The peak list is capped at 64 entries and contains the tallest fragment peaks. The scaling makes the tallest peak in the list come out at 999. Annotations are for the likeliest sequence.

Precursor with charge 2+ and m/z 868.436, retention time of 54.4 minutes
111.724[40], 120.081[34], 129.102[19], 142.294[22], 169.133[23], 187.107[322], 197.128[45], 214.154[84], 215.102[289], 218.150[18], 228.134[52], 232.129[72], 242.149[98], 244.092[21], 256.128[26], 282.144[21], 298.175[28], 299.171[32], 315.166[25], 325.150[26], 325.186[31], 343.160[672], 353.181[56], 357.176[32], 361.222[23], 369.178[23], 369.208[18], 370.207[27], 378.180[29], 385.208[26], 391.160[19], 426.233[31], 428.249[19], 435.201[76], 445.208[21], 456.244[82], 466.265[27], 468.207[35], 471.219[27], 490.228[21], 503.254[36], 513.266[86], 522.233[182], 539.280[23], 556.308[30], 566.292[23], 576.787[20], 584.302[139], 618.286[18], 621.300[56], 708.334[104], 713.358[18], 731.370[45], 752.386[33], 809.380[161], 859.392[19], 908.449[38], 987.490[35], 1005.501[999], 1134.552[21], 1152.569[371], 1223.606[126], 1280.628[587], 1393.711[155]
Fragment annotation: imm F 120.081; y1-H2O 129.102; internal-PV-CO 169.133; a2 187.107; internal-PV 197.128; internal-QI-CO 214.154; b2 215.102; y2 218.150; internal-VQ 228.134; internal-QI 242.149; internal-PVT 298.175; internal-QIG 299.171; a3 315.166; b3-H2O 325.150; b3 343.160; internal-QIGA 370.207; y3 378.180; internal-PVTS 385.208; a4 428.249; y4 435.201; b4 456.244; y10++ 503.254; b5 513.266; y5 522.233; a6 556.308; b6-H2O 566.292; y11++ 576.787; b6 584.302; y6 621.300; y7 708.334; b7-H2O 713.358; b7 731.370; y15-H2O++ 752.386; y8 809.380; y9 908.449; y10-H2O 987.490; y10 1005.501; y11-H2O 1134.552; y11 1152.569; y12 1223.606; y13 1280.628; y14 1393.711
Shortlist:
  DVQIGAFPVTSVSGC(+57.02)AK: high
Neutral mass: 1734.857 Da
Order not fixed by the main ion series: D1-V2, A16-K17

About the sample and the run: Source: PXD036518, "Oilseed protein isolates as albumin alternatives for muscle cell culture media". Sample details: organism: Brassica napus; material: rapeseed protein isolate; extract: alkaline extraction, acid precipitation, soluble at pH 7.2, ultrafiltration 3 kDa. Peptides were generated by digestion with trypsin. Mass spectrometer: Orbitrap Exploris 480. Fragmentation method: HCD.